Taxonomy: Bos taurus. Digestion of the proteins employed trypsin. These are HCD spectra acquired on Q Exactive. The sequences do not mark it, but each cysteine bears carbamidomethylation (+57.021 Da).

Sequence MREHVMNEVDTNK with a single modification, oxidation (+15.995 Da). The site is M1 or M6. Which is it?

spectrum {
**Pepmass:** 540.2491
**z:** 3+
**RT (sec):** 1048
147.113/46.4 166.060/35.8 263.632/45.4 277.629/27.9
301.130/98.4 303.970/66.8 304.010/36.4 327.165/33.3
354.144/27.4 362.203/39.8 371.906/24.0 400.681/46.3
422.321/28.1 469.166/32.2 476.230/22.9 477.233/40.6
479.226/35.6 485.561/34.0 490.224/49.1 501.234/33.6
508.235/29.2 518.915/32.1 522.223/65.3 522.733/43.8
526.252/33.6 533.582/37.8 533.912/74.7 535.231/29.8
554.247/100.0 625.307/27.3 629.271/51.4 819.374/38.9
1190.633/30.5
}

Checked against b4++ at 277.629, b5++ at 327.165 and b4+ at 554.247: M6 fits, no fit for M1. The site is M6, and the peptide is written MREHVM[+15.9949]NEVDTNK.

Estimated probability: 99%
Explained peaks:
- 147.11: y1+
- 362.20: y3+
- 477.23: y4+
- 554.25: b4+
- 277.63: b4++
- 327.17: b5++
- 400.68: b6++
- 522.22: b8++
- 629.27: b10++
- 526.25: a4+
- 518.92: precursor-CH4SO+++